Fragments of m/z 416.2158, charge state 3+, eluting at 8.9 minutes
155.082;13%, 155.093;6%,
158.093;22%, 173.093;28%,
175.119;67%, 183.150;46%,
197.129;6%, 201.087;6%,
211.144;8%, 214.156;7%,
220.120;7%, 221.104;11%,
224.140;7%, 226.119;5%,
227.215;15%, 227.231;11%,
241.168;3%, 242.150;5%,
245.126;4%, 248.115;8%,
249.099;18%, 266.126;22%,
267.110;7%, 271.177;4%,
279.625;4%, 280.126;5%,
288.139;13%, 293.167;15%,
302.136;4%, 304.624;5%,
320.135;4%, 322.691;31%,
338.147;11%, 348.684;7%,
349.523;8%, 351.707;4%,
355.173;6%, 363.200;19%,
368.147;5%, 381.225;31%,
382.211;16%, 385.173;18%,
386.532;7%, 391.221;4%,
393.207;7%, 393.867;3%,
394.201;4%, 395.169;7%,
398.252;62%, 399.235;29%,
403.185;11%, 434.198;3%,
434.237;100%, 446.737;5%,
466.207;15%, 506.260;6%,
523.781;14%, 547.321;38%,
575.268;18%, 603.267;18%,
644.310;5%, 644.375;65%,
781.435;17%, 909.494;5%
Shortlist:
#1 AEHQHPIATSR [99%]
Mods: none; Matched intensity: 63%; Cleavages seen: 8 of 10; Source protein: Pre-B-cell leukemia homeobox interacting protein 1b isoform X1 (pbxip1b, A0AC58HGF3); Species: Danio rerio
Explained peaks: {"y1-NH3": 158.09, "a2": 173.09, "y1": 175.12, "int PI-CO": 183.15, "b2": 201.09, "int PI": 211.14, "y2-NH3": 245.13, "int EH-H2O": 249.10, "int HQ": 266.13, "int EH": 267.11, "b5++": 302.14, "b3-H2O": 320.14, "y6++": 322.69, "b3": 338.15, "y9+++": 349.52, "y3": 363.20, "y7++": 391.22, "int EHQ": 395.17, "int HQH": 403.19, "y4": 434.24, "y8-NH3++": 446.74, "b4": 466.21, "y9++": 523.78, "y5": 547.32, "a5": 575.27, "b5": 603.27, "y6": 644.38, "y7": 781.44, "y8": 909.49}

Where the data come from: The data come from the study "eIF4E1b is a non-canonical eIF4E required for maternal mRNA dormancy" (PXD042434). Sample origin: Danio rerio. Proteins were digested with trypsin. Precursors were fragmented using HCD.